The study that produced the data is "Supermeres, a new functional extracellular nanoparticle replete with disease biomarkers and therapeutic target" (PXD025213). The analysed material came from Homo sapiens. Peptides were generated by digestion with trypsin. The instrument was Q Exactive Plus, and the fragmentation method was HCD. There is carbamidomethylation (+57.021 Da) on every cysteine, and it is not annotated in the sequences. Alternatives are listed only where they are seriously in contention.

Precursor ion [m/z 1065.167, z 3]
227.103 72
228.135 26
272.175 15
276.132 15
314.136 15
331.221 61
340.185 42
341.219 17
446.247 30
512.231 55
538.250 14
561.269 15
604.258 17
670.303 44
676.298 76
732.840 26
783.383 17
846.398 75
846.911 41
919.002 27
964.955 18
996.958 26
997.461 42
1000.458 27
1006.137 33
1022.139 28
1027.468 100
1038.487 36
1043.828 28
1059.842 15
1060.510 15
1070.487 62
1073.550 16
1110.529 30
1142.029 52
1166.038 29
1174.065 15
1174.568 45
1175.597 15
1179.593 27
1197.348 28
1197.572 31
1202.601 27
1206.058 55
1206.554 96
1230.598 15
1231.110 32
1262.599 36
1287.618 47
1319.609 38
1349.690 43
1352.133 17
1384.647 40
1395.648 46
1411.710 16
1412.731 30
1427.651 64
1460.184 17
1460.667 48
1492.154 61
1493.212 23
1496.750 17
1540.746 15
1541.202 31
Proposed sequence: LPESENLQE(me)FWDNLIGGVDM(ox)VTDDDRR
ID confidence: 90%
Modified residues: methylation on E9 and oxidation on M20 | Molecular formula: C136H209N37O50S | Explained intensity: 61% | Bonds covered: 16 of 26 | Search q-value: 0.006 | Protein: Fatty acid synthase (FASN, P49327) | Residues: 13-39 | Protein's organism: Homo sapiens | Residues whose order the peaks leave open: S4-E5, W11-D12, N13-L14, I15-D19, M20-T22
Fragment matches:
| m/z | ion |
|---|---|
| 228.135 | int. IGG |
| 314.136 | int. PES |
| 331.221 | y_2 |
| 340.185 | b_3 |
| 341.219 | int. NLI |
| 446.247 | y_3 |
| 512.231 | y_8^2+ |
| 538.250 | b_5-18 |
| 561.269 | y_4 |
| 670.303 | b_6 |
| 676.298 | y_5 |
| 732.840 | y_13^2+ |
| 783.383 | b_7 |
| 846.398 | y_15^2+ |
| 964.955 | y_17-64^2+ |
| 996.958 | y_17^2+ |
| 997.461 | y_17^2+ isotope |
| 1027.468 | y_26^3+ |
| 1038.487 | y_18-64^2+ |
| 1043.828 | precursor-64^3+ |
| 1070.487 | y_18^2+ |
| 1142.029 | y_19^2+ |
| 1206.058 | y_20^2+ |
| 1206.554 | y_20^2+ isotope |
| 1230.598 | y_21-64^2+ |
| 1231.110 | y_21-64^2+ isotope |
| 1262.599 | y_21^2+ |
| 1287.618 | y_22-64^2+ |
| 1319.609 | y_22^2+ |
| 1395.648 | y_24-64^2+ |
| 1427.651 | y_24^2+ |
| 1492.154 | y_25^2+ |